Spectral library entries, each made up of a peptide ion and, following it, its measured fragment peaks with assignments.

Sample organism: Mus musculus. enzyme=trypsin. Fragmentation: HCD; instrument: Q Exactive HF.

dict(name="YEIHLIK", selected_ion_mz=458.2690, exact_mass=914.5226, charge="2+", ms2=[(102.055, 297, "E immonium"), (110.072, 233, "H immonium"), (115.087, 71), (120.081, 235), (129.102, 597, "y1-H2O"), (130.087, 600, "y1-NH3"), (136.076, 1000, "Y immonium"), (143.118, 95), (147.113, 651, "y1"), (157.062, 75), (171.113, 60), (185.165, 107), (213.160, 72), (240.134, 73), (250.121, 74), (251.151, 186), (258.144, 134), (260.198, 74, "y2"), (265.118, 321, "a2"), (276.157, 72), (293.113, 164, "b2"), (307.852, 77), (308.187, 61), (338.723, 69), (339.225, 70), (340.875, 70), (341.209, 156), (341.542, 110), (364.235, 185, "internal IHL"), (373.283, 74, "y3"), (374.243, 61), (374.744, 70), (380.195, 71, "internal EIH"), (396.725, 62), (397.225, 77), (409.779, 172), (410.279, 272), (423.776, 93), (424.280, 126), (439.751, 125), (440.253, 182), (461.264, 64), (461.774, 111), (475.272, 207), (493.280, 92, "internal EIHL"), (503.299, 66), (510.338, 116, "y4"), (510.809, 269), (511.308, 394), (518.759, 66), (519.255, 79), (519.764, 74), (524.806, 245), (525.307, 399), (543.260, 104, "b4"), (606.363, 59), (623.428, 202, "y5"), (631.347, 58), (637.351, 76), (646.330, 89), (656.343, 93, "b5"), (702.435, 172), (752.471, 158, "y6"), (891.407, 61)])
How sure: 99%

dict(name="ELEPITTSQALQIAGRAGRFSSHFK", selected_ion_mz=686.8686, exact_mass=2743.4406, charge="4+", ms2=[(101.071, 166, "Q immonium"), (102.055, 518, "a1"), (104.053, 161), (110.072, 335, "H immonium"), (120.081, 673, "F immonium"), (129.102, 478, "y1-H2O"), (130.086, 254, "y1-NH3"), (136.076, 443), (147.113, 480, "y1"), (183.149, 1000, "internal PI-CO"), (197.129, 441), (199.181, 171), (201.123, 206), (211.144, 383, "internal PI"), (215.139, 859, "a2"), (217.135, 149), (225.123, 225, "b2-H2O"), (233.166, 168), (240.135, 224), (243.133, 404, "b2"), (244.167, 235), (258.144, 209), (294.183, 177, "y2"), (468.733, 139), (537.289, 322), (594.076, 226, "y22^4+"), (594.327, 348, "y22^4+ iso1"), (654.352, 249, "y18^3+"), (654.695, 244), (678.358, 167), (681.026, 168), (681.349, 180), (682.364, 168, "prec-H2O^4+"), (721.721, 820, "y20^3+"), (743.900, 198), (759.420, 191, "y21^3+"), (781.416, 206, "y14^2+"), (788.911, 281), (791.762, 568, "y22^3+"), (792.100, 951, "y22^3+ iso1"), (793.425, 304), (800.900, 256), (802.440, 177), (829.103, 253), (829.454, 215, "y15-NH3^2+"), (836.455, 155), (845.450, 296), (848.449, 163), (856.972, 232), (857.472, 297), (873.491, 255, "y16^2+"), (874.964, 219), (907.490, 155), (937.516, 178, "y17^2+"), (958.557, 308), (965.489, 177, "y8"), (981.027, 416, "y18^2+"), (982.510, 155), (1018.528, 135, "y9-H2O"), (1031.552, 292, "y19^2+"), (1073.571, 423, "y20-NH3^2+"), (1082.076, 723, "y20^2+"), (1111.534, 210), (1112.536, 221)])
How sure: 99%

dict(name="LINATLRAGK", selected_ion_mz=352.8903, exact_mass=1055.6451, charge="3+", ms2=[(110.072, 40), (120.081, 67), (128.107, 31), (129.102, 135, "y1-H2O"), (130.086, 58, "y1-NH3"), (136.076, 13), (141.066, 22), (147.058, 19), (147.113, 129, "y1"), (157.134, 10), (158.093, 59), (170.060, 20), (173.129, 1000), (175.090, 11), (183.112, 11), (185.128, 11), (186.088, 26), (186.124, 49, "y2-H2O"), (187.071, 12), (187.107, 13, "y2-NH3"), (199.180, 123, "a2"), (201.123, 147), (204.134, 245, "y2"), (227.176, 12, "b2"), (228.133, 15), (260.197, 33), (300.154, 21), (317.218, 206), (323.206, 16, "y6^2+"), (335.680, 12), (357.177, 17), (358.725, 28, "y7^2+"), (363.716, 14), (398.230, 10), (407.236, 17, "y8-NH3^2+"), (411.162, 24), (415.748, 34, "y8^2+"), (431.272, 12, "y4"), (432.246, 73), (503.283, 384), (517.311, 11), (524.248, 10), (533.294, 11), (544.358, 35, "y5"), (616.366, 25), (645.406, 99, "y6"), (670.355, 15), (716.443, 56, "y7"), (726.443, 18), (830.484, 26, "y8")])
How sure: 99%

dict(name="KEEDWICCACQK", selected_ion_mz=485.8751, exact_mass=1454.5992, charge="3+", ms2=[(101.071, 115, "Q immonium"), (102.055, 404, "E immonium"), (104.053, 407), (110.072, 938), (120.081, 370), (129.102, 566, "y1-H2O"), (130.065, 263), (130.086, 258, "y1-NH3"), (136.076, 314), (141.103, 90), (147.113, 500, "y1"), (155.082, 174), (156.077, 1000), (159.091, 247, "W immonium"), (173.092, 415), (201.088, 171), (201.124, 94), (206.100, 90), (240.134, 99, "b2-H2O"), (248.161, 124), (251.122, 317), (258.145, 243, "b2"), (267.109, 114), (278.061, 113, "internal CCA"), (330.652, 108), (378.180, 169, "y3"), (381.073, 106, "internal CCAC"), (387.189, 113, "b3"), (399.203, 255), (447.599, 404), (449.220, 166, "y4"), (456.208, 120), (484.207, 94, "b4-H2O"), (502.213, 144, "b4"), (536.955, 121), (537.283, 166), (542.270, 83), (543.269, 121), (552.224, 183, "y5"), (574.297, 93), (579.968, 217), (614.317, 132), (617.317, 88), (622.980, 138), (623.318, 215), (628.370, 127), (655.237, 879, "y6"), (660.293, 98), (670.278, 121, "b5-H2O"), (670.871, 190), (671.382, 166), (688.293, 574, "b5"), (692.363, 295), (705.371, 118), (713.391, 188), (727.392, 232), (769.388, 188), (775.438, 123), (777.917, 178), (791.913, 237), (839.432, 215), (840.445, 81), (842.433, 116), (856.435, 176)])
How sure: 99%